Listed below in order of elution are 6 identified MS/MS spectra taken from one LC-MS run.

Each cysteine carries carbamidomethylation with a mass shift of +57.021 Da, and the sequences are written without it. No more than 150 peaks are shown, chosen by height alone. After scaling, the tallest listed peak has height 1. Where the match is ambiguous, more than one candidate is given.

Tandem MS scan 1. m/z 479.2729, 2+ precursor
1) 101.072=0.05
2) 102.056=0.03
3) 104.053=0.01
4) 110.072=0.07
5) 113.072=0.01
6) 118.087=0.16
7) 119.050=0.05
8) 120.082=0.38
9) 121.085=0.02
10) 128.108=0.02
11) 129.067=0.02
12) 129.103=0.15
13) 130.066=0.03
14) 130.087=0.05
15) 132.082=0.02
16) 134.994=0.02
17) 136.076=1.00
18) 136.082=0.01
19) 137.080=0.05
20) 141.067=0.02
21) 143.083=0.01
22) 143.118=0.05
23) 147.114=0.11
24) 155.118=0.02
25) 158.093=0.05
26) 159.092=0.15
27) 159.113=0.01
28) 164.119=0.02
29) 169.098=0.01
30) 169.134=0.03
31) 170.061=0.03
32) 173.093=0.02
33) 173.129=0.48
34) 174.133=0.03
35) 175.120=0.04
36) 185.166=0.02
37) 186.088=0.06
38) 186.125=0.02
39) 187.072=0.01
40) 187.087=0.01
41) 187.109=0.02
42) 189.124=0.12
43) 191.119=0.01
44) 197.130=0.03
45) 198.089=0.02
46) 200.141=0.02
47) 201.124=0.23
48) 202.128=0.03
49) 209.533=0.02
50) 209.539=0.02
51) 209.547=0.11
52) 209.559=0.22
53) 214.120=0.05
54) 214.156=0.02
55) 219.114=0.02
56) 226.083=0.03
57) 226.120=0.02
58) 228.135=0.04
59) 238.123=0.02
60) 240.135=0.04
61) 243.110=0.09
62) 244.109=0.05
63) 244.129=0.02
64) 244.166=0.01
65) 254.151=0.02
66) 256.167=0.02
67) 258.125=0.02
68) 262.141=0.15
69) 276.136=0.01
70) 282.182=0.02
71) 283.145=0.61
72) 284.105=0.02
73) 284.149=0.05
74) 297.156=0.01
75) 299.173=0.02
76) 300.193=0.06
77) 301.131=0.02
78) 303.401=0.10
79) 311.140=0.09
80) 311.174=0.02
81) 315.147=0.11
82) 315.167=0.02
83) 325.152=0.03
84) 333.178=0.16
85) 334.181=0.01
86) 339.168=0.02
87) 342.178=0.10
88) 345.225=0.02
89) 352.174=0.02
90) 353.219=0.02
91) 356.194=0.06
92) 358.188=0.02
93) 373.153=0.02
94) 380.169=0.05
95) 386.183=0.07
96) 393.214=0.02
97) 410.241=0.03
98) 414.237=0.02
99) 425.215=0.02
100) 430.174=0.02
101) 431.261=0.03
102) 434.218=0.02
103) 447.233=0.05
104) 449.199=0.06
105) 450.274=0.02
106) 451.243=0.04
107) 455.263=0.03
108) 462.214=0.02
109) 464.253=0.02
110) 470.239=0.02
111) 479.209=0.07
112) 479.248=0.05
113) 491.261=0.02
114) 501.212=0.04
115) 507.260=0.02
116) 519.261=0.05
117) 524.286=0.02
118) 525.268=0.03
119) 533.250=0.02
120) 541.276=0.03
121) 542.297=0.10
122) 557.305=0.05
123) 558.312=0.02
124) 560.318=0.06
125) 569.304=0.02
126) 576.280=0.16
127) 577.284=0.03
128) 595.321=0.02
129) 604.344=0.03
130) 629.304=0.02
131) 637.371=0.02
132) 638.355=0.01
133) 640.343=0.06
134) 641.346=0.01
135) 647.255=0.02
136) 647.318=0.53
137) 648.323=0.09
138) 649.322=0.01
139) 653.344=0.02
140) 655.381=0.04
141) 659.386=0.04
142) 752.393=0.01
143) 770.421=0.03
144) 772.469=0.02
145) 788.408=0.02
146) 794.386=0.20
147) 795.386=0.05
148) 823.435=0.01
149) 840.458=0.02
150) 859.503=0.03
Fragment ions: 118.087: y1+ +V, 189.124: y2+ +A, 201.124: b2+ +TV, 300.193: b3+ +V, 414.237: b4+ +N, 542.297: b5+ +Q, 655.381: b6+ +L, 840.458: b8+ +NA, 282.182: b3-H2O+, 524.286: b5-H2O+, 525.268: b5-NH3+, 637.371: b6-H2O+, 638.355: b6-NH3+, 752.393: b7-NH3+, 823.435: b8-NH3+, 173.129: a2+, 101.072: imm. Q, 174.133: a2+ iso1, 202.128: b2+ iso1
Call: TVVNQLNAV - 90%
PTMs: none | Theoretical neutral mass: 956.5291 Da | Precursor mass error: +2.2 ppm | Measured neutral mass: 956.531 Da

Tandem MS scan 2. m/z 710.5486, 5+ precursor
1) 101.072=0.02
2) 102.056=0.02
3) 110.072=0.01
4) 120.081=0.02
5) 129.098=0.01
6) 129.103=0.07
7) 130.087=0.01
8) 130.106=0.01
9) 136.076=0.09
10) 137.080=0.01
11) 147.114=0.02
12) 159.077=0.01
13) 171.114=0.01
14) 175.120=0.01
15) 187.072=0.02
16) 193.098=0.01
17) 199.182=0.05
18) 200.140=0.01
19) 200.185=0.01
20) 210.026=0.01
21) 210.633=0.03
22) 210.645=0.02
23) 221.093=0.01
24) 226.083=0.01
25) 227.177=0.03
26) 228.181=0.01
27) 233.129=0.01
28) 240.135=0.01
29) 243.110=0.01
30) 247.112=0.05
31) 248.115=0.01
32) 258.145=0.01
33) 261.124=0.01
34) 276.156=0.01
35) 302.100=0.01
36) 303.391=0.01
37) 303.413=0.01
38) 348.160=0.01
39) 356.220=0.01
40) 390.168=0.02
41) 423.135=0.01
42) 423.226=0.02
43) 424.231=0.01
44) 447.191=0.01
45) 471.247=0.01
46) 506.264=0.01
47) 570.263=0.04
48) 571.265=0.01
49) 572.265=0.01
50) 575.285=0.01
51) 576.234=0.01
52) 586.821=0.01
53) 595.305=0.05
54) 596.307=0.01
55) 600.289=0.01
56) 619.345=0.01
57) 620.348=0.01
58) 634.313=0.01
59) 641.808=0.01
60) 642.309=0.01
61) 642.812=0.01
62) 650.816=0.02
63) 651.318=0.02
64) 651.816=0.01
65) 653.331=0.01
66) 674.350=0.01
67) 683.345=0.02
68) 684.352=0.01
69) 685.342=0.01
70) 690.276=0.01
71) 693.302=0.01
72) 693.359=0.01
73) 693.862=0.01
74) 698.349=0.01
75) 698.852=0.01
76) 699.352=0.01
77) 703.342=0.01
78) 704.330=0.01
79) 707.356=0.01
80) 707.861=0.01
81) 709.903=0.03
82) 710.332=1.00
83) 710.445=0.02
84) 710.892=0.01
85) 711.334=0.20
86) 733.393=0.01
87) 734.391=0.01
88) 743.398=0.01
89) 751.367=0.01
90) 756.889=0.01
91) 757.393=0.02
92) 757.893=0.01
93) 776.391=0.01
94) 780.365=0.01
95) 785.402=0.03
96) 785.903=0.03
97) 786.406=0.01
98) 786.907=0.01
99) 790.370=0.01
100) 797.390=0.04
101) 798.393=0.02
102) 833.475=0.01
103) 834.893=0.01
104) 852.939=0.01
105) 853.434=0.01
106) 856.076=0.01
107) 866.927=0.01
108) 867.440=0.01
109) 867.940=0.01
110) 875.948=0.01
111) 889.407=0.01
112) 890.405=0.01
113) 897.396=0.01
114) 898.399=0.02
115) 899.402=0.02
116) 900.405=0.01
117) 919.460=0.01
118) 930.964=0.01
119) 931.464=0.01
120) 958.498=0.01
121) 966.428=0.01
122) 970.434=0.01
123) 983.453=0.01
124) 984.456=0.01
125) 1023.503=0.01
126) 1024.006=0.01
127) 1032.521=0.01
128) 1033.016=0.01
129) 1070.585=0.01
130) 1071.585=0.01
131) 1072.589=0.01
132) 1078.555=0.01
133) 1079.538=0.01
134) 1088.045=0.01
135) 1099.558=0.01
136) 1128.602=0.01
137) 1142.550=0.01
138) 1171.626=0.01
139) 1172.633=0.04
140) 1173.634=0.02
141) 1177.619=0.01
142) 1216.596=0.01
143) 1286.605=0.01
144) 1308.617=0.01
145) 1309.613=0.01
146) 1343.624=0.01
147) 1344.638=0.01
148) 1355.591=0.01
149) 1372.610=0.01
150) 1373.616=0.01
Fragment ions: 147.114: y1+ +K, 276.156: y2+ +E, 423.226: y3+ +F, 570.263: y4+ +M[+15.9949], 683.345: y5+ +L, 797.390: y6+ +N, 983.453: y8+ +GE, 1372.610: y11+ +PYE, 227.177: b2+ +LL, 356.220: b3+ +E, 471.247: b4+ +D, 634.313: b5+ +Y, 1142.550: b9+, 600.289: b10++ +G, 650.816: b11++ +T, 707.356: b12++ +I, 756.889: b13++ +V, 785.402: b14++ +G, 866.927: b15++ +Y, 930.964: b16++ +Q, 1023.503: b18++ +NA, 129.103: y1-H2O+, 130.087: y1-NH3+, 258.145: y2-H2O+, 506.264: y4-CH4SO+, 619.345: y5-CH4SO+, 733.393: y6-CH4SO+, 780.365: y6-NH3+, 919.460: y8-CH4SO+, 966.428: y8-NH3+, 1308.617: y11-CH4SO+, 1355.591: y11-NH3+, 834.893: y14-NH3++, 641.808: b11-H2O++, 698.349: b12-H2O++, 776.391: b14-H2O++, 1078.555: b19-H2O++, 199.182: a2+, 159.077: int(GT), 187.072: int(EG), 193.098: int(GY-CO), 200.140: int(AK), 221.093: int(GY), 233.129: int(PY-CO), 243.110: int(QN), 261.124: int(PY), 390.168: int(PYE), 447.191: int(PYEG), 576.234: int(PYEGE), 690.276: int(PYEGEN), 101.072: imm. Q, 102.056: imm. E, 110.072: imm. H, 120.081: imm. F, 136.076: imm. Y, 130.106: y1-H2O+ iso1, 137.080: imm. Y iso1, 200.185: a2+ iso1, 228.181: b2+ iso1, 424.231: y3+ iso1, 571.265: y4+ iso1, 572.265: y4+ iso2, 620.348: y5-CH4SO+ iso1, 642.309: b11-H2O++ iso1, 642.812: b11-H2O++ iso2, 651.318: b11++ iso1, 651.816: b11++ iso2, 684.352: y5+ iso1, 698.852: b12-H2O++ iso1, 699.352: b12-H2O++ iso2, 707.861: b12++ iso1, 734.391: y6-CH4SO+ iso1, 757.393: b13++ iso1, 757.893: b13++ iso2, 785.903: b14++ iso1, 786.406: b14++ iso2, 786.907: b14++ iso3, 798.393: y6+ iso1, 931.464: b16++ iso1, 984.456: y8+ iso1, 1024.006: b18++ iso1, 1309.613: y11-CH4SO+ iso1, 1373.616: y11+ iso1
Call: LLEDYKNEHGTIVGYQNAKPYEGENLM[+15.9949]FEK picked at isotope +3 - 95%
PTMs: oxidation on M27 | Theoretical neutral mass: 3544.6821 Da | Measured neutral mass: 3547.707 Da (M+3 peak)

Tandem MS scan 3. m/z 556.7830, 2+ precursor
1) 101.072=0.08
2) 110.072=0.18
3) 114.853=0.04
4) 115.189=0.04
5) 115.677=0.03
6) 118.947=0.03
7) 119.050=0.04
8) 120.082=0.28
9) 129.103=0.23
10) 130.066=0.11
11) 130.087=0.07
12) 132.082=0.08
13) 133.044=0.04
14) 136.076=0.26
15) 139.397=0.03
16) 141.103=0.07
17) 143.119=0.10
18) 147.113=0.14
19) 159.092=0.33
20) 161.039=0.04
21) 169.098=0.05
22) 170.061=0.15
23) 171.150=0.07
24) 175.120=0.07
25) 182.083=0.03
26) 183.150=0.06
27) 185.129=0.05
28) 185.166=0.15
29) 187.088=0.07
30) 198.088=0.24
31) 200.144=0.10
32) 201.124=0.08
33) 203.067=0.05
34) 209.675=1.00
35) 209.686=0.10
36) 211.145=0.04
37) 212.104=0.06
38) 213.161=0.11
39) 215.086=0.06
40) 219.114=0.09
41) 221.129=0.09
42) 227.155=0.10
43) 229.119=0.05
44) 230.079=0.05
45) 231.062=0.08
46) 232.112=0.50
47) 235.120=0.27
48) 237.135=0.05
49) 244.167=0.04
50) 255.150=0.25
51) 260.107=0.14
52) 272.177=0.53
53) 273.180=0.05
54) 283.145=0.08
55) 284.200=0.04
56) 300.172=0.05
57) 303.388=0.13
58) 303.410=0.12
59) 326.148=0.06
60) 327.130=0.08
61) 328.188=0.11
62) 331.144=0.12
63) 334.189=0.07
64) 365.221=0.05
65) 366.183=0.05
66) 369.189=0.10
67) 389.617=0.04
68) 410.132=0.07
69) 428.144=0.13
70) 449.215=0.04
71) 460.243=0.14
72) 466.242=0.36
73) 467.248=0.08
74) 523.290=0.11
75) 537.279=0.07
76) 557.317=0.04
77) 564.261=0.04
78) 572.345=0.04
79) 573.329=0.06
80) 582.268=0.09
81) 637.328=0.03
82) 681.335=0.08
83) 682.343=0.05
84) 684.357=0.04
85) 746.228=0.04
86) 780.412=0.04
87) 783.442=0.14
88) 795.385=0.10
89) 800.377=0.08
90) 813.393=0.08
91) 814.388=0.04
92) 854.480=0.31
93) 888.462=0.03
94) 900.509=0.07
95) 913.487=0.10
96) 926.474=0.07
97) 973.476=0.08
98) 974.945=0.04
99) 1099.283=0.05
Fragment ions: 369.189: y3+ +HVN, 466.242: y4+ +P, 537.279: y5+ +A, 813.393: y7+ +EF, 926.474: y8+ +I, 300.172: b2+ +WI, 449.215: y4-NH3+, 795.385: y7-H2O+, 272.177: a2+, 334.189: int(PHV), 110.072: imm. H, 120.082: imm. F, 159.092: imm. W, 273.180: a2+ iso1, 467.248: y4+ iso1
Call: WIEFAPHVN - 95%
PTMs: none | Theoretical neutral mass: 1111.5451 Da | Precursor mass error: +5.7 ppm | Measured neutral mass: 1111.551 Da

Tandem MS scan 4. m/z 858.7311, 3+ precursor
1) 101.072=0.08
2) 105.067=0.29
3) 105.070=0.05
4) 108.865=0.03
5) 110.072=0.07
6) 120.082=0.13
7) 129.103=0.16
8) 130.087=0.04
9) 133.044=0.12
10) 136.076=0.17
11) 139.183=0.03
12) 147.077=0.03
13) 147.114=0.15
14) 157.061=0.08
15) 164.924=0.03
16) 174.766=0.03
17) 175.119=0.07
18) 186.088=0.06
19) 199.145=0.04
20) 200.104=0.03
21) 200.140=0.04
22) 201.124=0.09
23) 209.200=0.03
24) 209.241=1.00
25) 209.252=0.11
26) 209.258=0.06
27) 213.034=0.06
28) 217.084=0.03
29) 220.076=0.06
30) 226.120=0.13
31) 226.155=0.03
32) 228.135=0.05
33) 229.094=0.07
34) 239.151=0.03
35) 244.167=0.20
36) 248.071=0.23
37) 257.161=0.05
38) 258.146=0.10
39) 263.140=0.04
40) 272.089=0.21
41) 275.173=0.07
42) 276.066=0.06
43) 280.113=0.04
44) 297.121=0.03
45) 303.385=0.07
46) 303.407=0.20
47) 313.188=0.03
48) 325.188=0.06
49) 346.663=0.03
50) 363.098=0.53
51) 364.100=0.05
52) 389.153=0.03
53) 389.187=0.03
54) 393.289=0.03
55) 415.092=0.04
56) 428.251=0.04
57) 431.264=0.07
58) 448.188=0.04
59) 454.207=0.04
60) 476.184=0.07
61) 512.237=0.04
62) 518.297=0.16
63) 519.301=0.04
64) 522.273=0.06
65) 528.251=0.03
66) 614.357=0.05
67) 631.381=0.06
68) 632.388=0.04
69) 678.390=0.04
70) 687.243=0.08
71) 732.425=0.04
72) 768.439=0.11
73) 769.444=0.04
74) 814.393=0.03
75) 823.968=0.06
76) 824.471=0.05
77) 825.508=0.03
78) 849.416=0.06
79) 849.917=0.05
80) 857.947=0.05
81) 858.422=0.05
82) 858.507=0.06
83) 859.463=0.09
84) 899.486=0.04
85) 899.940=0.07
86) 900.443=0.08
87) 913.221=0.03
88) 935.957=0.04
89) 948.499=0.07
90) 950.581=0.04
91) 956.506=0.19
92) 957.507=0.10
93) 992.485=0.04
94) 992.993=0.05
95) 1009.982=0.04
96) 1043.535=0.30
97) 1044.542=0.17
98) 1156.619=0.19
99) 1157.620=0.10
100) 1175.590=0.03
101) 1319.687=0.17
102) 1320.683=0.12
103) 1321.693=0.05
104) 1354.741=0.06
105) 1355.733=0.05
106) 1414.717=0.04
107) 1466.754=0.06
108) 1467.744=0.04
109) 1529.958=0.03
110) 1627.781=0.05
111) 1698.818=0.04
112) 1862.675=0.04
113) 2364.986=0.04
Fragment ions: 147.114: y1+ +K, 275.173: y2+ +Q, 431.264: y4+ +GV, 518.297: y5+ +S, 631.381: y6+ +I, 768.439: y7+ +H, 899.486: y8+ +M, 956.506: y9+ +G, 1043.535: y10+ +S, 522.273: y10++, 1156.619: y11+ +L, 1319.687: y12+ +Y, 1466.754: y13+ +F, 849.416: y15++ +AC, 899.940: y16++ +T, 992.485: y18++ +NA, 248.071: b2+ +SC, 363.098: b3+ +D, 476.184: b4+ +L, 129.103: y1-H2O+, 130.087: y1-NH3+, 257.161: y2-H2O+, 258.146: y2-NH3+, 614.357: y6-NH3+, 687.243: b6-NH3+, 220.076: a2+, 448.188: a4+, 186.088: int(NA), 200.140: int(LN-CO), 201.124: int(LS), 228.135: int(LN), 229.094: int(NN), 276.066: int(CD), 389.153: int(CDL), 389.187: int(LSGM), 101.072: imm. Q, 110.072: imm. H, 120.082: imm. F, 133.044: imm. C(cam), 136.076: imm. Y, 364.100: b3+ iso1, 519.301: y5+ iso1, 632.388: y6+ iso1, 769.444: y7+ iso1, 849.917: y15++ iso1, 900.443: y16++ iso1, 957.507: y9+ iso1, 992.993: y18++ iso1, 1044.542: y10+ iso1, 1157.620: y11+ iso1, 1320.683: y12+ iso1, 1321.693: y12+ iso2
Call: SCDLNNATACFYLSGMHISGVQK picked at isotope +1 - 99%
PTMs: only the fixed ones | Theoretical neutral mass: 2572.1509 Da | Measured neutral mass: 2573.171 Da (M+1 peak)

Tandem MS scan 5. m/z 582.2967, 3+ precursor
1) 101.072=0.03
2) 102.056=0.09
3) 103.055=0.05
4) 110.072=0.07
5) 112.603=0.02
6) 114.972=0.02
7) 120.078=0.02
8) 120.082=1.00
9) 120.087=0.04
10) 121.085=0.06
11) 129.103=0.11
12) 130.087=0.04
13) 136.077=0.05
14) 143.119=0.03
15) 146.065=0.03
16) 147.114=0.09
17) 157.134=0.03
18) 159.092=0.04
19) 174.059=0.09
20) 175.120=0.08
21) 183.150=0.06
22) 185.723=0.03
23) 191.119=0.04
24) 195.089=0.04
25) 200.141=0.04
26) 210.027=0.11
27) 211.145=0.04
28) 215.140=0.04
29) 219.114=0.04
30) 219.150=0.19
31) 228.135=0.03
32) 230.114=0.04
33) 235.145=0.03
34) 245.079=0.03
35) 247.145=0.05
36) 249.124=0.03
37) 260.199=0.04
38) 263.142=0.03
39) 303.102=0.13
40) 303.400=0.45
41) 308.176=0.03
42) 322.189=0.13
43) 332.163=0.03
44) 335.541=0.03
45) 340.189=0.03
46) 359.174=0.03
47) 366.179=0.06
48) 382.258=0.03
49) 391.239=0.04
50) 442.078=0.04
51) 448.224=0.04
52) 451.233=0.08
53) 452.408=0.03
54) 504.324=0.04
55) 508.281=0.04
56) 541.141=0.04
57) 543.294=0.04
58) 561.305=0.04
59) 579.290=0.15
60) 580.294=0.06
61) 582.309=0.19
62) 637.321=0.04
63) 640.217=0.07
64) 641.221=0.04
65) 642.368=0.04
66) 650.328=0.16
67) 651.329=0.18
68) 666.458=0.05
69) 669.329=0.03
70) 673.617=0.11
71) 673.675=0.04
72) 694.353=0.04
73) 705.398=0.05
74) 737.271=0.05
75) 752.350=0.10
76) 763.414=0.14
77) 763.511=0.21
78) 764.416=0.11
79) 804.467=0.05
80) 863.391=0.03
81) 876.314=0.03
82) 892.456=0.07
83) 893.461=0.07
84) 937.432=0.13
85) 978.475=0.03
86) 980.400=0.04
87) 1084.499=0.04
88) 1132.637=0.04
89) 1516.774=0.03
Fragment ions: 147.114: y1+ +K, 508.281: y4+ +DFV, 637.321: y5+ +E, 752.350: y6+ +D, 937.432: y8+ +GQ, 1084.499: y9+ +F, 219.114: b2+ +FA, 561.305: b6+, 129.103: y1-H2O+, 130.087: y1-NH3+, 863.391: y7-NH3+, 543.294: b6-H2O+, 642.368: b7-H2O+, 191.119: a2+, 228.135: int(GAV), 230.114: int(TGA), 101.072: imm. Q, 102.056: imm. E, 120.082: imm. F, 121.085: imm. F iso1
Call: FALTGAVFGQDEDFVK picked at isotope +1 - 99%
PTMs: none | Theoretical neutral mass: 1742.8516 Da | Measured neutral mass: 1743.868 Da (M+1 peak)

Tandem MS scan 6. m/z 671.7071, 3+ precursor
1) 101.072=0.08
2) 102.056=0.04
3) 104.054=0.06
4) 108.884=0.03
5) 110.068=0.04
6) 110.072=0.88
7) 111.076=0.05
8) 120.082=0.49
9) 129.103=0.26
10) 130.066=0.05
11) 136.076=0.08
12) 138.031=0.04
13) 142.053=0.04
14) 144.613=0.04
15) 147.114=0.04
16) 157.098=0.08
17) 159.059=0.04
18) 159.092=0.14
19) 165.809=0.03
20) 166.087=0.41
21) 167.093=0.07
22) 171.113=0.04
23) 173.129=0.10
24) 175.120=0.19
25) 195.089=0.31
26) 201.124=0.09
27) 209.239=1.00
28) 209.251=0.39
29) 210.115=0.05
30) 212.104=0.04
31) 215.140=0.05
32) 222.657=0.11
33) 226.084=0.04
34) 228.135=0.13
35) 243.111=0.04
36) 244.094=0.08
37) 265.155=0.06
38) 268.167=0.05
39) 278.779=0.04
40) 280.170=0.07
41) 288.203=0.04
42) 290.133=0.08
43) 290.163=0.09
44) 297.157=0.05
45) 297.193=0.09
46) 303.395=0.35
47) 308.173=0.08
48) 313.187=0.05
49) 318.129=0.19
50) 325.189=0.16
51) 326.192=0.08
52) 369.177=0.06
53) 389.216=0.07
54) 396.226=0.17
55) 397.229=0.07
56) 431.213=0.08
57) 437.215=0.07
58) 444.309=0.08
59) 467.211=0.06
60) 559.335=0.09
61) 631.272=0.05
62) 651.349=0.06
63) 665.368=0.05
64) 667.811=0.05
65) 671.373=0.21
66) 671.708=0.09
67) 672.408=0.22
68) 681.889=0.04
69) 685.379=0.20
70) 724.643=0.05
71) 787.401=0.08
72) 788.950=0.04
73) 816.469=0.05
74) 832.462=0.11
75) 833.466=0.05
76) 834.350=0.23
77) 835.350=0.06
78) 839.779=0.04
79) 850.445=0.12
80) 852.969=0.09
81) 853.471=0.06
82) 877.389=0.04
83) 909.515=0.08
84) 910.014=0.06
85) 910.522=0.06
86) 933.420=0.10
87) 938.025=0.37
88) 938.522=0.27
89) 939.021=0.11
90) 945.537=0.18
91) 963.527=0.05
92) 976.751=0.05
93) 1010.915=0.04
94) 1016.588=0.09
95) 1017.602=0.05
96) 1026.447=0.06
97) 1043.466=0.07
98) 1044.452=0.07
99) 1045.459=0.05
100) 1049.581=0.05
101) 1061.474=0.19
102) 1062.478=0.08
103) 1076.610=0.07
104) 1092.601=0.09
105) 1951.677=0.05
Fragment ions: 175.120: y1+ +R, 444.309: y3+ +IR, 222.657: y3++, 559.335: y4+ +D, 280.170: y4++, 1049.581: y8+, 852.969: y14++, 909.515: y15++ +L, 938.025: y16++ +G, 195.089: b2+ +HG, 308.173: b3+ +L, 437.215: b4+ +E, 651.349: b6+ +TL, 850.445: b8+ +AQ, 963.527: b9+ +L, 1076.610: b10+ +I, 290.163: b3-H2O+, 167.093: a2+, 665.368: precursor-H2O+++, 671.373: precursor+++, 313.187: int(LAQ), 101.072: imm. Q, 102.056: imm. E, 110.072: imm. H, 136.076: imm. Y, 111.076: imm. H iso1, 671.708: precursor+++ iso1, 853.471: y14++ iso1, 910.014: y15++ iso1, 910.522: y15++ iso2, 938.522: y16++ iso1, 939.021: y16++ iso2
Call: HGLETLAQLIVYDDIRR picked at isotope +1 - 99%
PTMs: none | Theoretical neutral mass: 2011.0851 Da | Measured neutral mass: 2012.099 Da (M+1 peak)

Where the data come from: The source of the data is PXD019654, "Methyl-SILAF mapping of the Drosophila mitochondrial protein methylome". The sample was obtained from Drosophila melanogaster. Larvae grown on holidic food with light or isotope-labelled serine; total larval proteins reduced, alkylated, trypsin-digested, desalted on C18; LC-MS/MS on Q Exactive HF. Digested with trypsin. MS2 fragmentation method: HCD.